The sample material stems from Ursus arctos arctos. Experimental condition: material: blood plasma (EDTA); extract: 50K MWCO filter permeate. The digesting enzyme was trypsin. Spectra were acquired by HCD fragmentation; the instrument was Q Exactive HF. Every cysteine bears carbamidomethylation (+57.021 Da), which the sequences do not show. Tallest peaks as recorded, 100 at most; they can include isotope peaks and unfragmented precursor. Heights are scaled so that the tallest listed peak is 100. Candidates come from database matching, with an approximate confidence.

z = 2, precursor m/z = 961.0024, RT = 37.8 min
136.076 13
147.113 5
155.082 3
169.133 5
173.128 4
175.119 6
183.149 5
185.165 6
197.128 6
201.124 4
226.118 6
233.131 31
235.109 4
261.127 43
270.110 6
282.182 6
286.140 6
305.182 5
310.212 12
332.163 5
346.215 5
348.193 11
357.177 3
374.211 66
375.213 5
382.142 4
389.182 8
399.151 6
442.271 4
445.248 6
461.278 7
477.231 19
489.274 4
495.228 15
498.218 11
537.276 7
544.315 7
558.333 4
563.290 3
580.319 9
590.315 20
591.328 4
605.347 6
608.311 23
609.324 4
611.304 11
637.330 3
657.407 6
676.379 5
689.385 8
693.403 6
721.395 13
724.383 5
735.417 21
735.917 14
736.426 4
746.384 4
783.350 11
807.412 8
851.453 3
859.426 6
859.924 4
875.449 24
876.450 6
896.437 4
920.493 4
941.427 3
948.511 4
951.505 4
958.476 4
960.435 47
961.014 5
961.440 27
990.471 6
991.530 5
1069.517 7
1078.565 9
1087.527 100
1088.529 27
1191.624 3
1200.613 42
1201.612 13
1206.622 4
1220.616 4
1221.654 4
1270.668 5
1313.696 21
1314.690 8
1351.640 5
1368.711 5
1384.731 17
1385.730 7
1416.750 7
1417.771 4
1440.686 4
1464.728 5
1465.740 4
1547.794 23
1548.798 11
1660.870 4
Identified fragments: 136.076: imm(Y), 147.113: y1, 197.128: b2-CH4SO, 201.124: y2-NH3, 233.131: a2, 235.109: internal-YA, 261.127: b2, 270.110: internal-PDG, 286.140: internal-GEV, 305.182: y3, 310.212: b3-CH4SO, 346.215: a3, 348.193: internal-IYA, 374.211: b3, 375.213: b3 13C, 399.151: internal-PDGE, 461.278: internal-LIYA, 477.231: y5, 498.218: internal-PDGEV, 537.276: b4, 544.315: b5-CH4SO, 580.319: a5, 590.315: y6, 608.311: b5, 611.304: internal-PDGEVI, 689.385: y7, 693.403: a6, 721.395: b6, 875.449: y9, 876.450: y9 13C, 990.471: y10, 1069.517: y11-H2O, 1087.527: y11, 1088.529: y11 13C, 1200.613: y12, 1201.612: y12 13C, 1313.696: y13, 1314.690: y13 13C, 1384.731: y14, 1385.730: y14 13C, 1547.794: y15, 1548.798: y15 13C, 1660.870: y16
Suggested sequence: M(ox)LIYAILPDGEVIGDSAK
How sure: near certain
Mods: oxidation on M1
Mass error: -0.6 ppm
Intensity explained: 65%
Bonds covered: 13 of 17
Observed mass: 1919.990 Da
Order not fixed by the main ion series: M1-L2, G10-E11, G14-D15, S16-A17